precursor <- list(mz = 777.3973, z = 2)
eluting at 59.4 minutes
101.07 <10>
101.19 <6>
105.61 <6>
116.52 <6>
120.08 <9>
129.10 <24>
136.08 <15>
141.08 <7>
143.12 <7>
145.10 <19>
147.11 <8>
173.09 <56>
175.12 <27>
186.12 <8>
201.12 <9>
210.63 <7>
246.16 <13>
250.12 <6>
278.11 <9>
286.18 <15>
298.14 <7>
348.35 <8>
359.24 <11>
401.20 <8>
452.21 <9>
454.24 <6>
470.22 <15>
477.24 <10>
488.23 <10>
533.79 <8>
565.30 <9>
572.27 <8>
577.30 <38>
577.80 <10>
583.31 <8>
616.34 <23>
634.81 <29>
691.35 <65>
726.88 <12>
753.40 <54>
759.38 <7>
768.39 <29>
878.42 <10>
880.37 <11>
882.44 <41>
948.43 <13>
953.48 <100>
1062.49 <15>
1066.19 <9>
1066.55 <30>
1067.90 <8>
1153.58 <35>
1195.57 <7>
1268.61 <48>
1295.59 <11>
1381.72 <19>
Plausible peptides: {"TALDSLAEHQEIAR": "99%"}
Modifications: none; Formula: C65H108N20O24; Precursor mass error: -2.9 ppm; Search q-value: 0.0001
Fragment assignments: {"Q immonium": 101.07, "a2": 145.10, "b2": 173.09, "y1": 175.12, "SL internal": 201.12, "y2": 246.16, "b3": 286.18, "y3": 359.24, "b4": 401.20, "b5-H2O": 470.22, "y8^2": 477.24, "b5": 488.23, "y9^2": 533.79, "y10^2": 577.30, "b6-H2O": 583.31, "y5": 616.34, "y11^2": 634.81, "y12^2": 691.35, "y13^2": 726.88, "y6": 753.40, "precursor-H2O^2": 768.39, "y7": 882.44, "y8": 953.48, "y9": 1066.55, "y10": 1153.58, "b11": 1195.57, "y11": 1268.61, "y12": 1381.72}

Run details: Sample organism: Marchantia polymorpha. Recorded for this sample: run type: fraction series; material: thallus with rhizoids; pooled conditions: Tak-1, Tak-2, Mpfer-1, Mpmri-1; extract: strong cation exchange fractionation; fraction: SCX fraction 6. Cleavage enzyme: trypsin. The fragmentation method was HCD, and the measurements were made on Q Exactive Plus.